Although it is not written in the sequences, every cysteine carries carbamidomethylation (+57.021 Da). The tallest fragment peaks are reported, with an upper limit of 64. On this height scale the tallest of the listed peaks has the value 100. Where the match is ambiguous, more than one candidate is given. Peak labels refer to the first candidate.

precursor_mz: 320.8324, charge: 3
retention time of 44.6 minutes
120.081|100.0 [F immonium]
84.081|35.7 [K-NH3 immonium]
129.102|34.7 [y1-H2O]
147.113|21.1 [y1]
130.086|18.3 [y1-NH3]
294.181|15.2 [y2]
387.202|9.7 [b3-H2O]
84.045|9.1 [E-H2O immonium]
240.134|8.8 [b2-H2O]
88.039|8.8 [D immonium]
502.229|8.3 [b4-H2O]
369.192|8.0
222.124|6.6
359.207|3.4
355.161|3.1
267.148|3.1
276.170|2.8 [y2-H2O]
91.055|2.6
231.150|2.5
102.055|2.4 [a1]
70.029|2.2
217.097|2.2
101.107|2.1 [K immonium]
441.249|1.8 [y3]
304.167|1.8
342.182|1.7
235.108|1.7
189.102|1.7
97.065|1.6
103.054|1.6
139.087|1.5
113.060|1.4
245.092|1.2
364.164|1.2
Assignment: EKFDFFK 0.95
PTMs: none
Theoretical neutral mass: 959.4753 Da
Intensity explained: 85%
Protein: Triosephosphate isomerase (tpiA, P56076)
Residues: 106-112
Taxon: Helicobacter pylori
Measured neutral mass: 959.475 Da

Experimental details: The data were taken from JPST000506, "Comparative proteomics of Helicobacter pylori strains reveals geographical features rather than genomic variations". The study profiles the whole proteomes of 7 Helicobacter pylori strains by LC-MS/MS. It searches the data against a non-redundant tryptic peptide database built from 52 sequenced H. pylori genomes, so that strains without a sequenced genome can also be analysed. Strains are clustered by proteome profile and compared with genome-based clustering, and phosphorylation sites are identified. Experimental condition: organism: Helicobacter pylori. The peptides come from proteins digested with trypsin.